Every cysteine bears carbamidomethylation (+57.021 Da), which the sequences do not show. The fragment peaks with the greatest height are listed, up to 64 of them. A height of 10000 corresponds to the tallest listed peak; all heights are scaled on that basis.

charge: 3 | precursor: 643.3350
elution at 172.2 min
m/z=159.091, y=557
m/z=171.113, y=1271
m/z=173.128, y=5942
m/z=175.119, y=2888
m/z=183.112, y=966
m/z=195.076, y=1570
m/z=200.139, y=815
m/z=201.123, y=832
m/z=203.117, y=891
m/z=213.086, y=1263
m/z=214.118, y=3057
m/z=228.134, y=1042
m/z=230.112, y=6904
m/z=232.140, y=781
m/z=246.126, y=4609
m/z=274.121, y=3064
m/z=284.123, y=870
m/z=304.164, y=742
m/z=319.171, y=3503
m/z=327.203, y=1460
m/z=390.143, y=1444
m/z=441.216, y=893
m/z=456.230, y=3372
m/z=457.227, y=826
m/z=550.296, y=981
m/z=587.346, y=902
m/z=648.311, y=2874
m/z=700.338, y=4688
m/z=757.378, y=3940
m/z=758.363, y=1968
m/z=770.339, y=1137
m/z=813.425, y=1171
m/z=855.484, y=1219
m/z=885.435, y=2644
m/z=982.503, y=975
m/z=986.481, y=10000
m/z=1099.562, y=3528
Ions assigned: 175.12 (y1 +R); 232.14 (y2 +G); 319.17 (y3 +S); 456.23 (y4 +H); 757.38 (y7 +GML); 885.44 (y8 +Q); 986.48 (y9 +T); 1099.56 (y10 +I); 230.11 (b2 +TQ); 390.14 (b3 +C); 213.09 (b2-NH3); 200.14 (internal NL-CO); 214.12 (internal VN); 228.13 (internal NL); 246.13 (internal CI-CO); 274.12 (internal CI); 327.20 (internal IVN)
Sequence: TQCIVNLITQGMLHSGR
Reliability: confident, 99%
Theoretical neutral mass: 1926.9768 Da | Precursor error: +3.3 ppm | Intensity explained: 63% | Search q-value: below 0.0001 | Protein match: Macro domain-containing protein (PA1746, Q9I2Z1) | Location: 72-88 | Organism: Pseudomonas aeruginosa | Measured neutral mass: 1926.983 Da | Residues whose order the peaks leave open: T1-Q2, I4-L7, G11-L13

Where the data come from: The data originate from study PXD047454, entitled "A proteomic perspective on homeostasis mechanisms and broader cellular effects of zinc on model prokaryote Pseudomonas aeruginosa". The sample was sourced from Pseudomonas aeruginosa PAO1. The sample: material: cells; medium: M9 minimal medium; time: 16 h (mid-log phase). The proteins had been digested by trypsin. The instrument used was Q Exactive.